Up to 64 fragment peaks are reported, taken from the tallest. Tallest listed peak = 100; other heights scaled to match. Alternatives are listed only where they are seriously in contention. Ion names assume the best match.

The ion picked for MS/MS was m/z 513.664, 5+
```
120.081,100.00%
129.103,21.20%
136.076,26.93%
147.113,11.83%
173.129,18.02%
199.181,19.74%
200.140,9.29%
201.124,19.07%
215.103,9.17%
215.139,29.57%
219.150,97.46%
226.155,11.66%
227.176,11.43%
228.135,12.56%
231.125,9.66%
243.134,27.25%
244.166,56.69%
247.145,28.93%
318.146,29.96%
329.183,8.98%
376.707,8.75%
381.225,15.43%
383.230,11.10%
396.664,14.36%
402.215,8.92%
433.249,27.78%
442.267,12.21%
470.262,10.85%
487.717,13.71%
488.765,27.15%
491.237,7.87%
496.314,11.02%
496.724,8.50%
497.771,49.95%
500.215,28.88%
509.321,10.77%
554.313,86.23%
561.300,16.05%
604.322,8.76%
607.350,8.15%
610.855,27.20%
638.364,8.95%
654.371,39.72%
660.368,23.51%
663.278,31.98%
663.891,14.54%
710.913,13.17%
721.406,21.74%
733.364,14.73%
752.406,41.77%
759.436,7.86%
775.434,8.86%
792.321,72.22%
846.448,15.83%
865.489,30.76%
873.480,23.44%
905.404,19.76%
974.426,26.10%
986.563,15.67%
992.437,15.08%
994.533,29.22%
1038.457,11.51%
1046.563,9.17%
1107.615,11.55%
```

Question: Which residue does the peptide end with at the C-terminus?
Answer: K = lysine.

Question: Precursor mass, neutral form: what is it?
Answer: 2563.284 Da, found by subtracting 1.00728 from the m/z and multiplying the difference by 5.

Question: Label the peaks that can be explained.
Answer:
  120.081 imm. F
  129.103 y1-18
  136.076 imm. Y
  147.113 y1
  173.129 LS-28 internal
  199.181 LL-28 internal
  200.140 IN-28 internal
  201.124 LS internal
  215.139 EL-28 internal
  226.155 y2-18
  227.176 LL internal
  228.135 IN internal
  243.134 EL internal
  244.166 y2
  376.707 y6^2+
  381.225 y3
  433.249 y7^2+
  470.262 LEIN internal
  488.765 y8-18^2+
  497.771 y8^2+
  509.321 y4
  554.313 y9^2+
  610.855 y10^2+
  638.364 y5
  654.371 y11^2+
  710.913 y12^2+
  752.406 y6
  775.434 y13^2+
  865.489 y7
  994.533 y8
  1107.615 y9

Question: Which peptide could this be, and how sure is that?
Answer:
1) [+42.0106]-FVPFGM[+15.9949]DYELSLLEINEKHPK 90%

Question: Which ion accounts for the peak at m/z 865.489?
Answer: The ion y7 accounts for m/z 865.489: the last 7 residues (INEKHPK), charge 1+.

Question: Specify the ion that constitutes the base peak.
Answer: The ion observed at m/z 120.081 is imm. F. It represents the immonium ion of phenylalanine.

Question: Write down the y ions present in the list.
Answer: y1, y2, y3, y4, y5, y6, y7, y8, y9, y10, y11, y12 and y13.